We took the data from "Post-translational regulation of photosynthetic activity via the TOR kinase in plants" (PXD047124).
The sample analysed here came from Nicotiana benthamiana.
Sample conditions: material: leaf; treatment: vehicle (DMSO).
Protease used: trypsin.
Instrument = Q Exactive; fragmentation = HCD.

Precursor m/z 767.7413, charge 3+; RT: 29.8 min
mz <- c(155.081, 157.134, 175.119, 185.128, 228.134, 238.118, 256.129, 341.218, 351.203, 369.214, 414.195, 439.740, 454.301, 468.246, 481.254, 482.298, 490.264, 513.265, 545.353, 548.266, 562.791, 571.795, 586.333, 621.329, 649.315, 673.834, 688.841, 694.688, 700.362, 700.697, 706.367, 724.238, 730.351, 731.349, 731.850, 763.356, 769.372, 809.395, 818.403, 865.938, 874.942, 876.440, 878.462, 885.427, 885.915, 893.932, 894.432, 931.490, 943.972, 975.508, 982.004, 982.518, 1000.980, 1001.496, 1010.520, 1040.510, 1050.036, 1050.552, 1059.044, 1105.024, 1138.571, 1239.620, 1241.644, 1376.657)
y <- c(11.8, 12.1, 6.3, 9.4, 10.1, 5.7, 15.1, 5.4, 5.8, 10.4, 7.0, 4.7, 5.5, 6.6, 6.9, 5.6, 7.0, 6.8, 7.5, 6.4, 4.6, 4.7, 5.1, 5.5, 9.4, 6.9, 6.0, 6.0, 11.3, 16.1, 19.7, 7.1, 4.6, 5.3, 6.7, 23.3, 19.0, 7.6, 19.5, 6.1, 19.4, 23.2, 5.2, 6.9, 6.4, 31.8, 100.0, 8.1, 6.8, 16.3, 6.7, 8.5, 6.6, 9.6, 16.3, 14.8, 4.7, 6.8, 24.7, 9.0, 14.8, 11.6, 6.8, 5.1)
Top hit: IAPGTLLGTTHTYVINTGTQDK (prob. 99%)
Modified residues: none | Elemental formula: C101H165N27O34 | Theoretical neutral mass: 2300.2012 Da | Mass error: +0.4 ppm | Explained intensity: 43% | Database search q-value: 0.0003 | Residues whose order the peaks leave open: I1-A2, G8-T10, G18-K22
Labelled peaks: 157.13 (a2) | 185.13 (b2) | 238.12 (internal PGT-H2O) | 256.13 (internal PGT) | 369.21 (internal PGTL) | 482.30 (internal PGTLL) | 490.26 (internal YVIN) | 548.27 (y5) | 649.32 (y6) | 688.84 (y12++) | 706.37 (y20+++) | 763.36 (y7) | 809.40 (y15-H2O++) | 818.40 (y15++) | 865.94 (y16-H2O++) | 874.94 (y16++) | 876.44 (y8) | 931.49 (y17++) | 975.51 (y9) | 982.00 (y18++) | 1010.52 (y19++) | 1050.04 (y20-H2O++) | 1059.04 (y20++) | 1138.57 (y10) | 1239.62 (y11)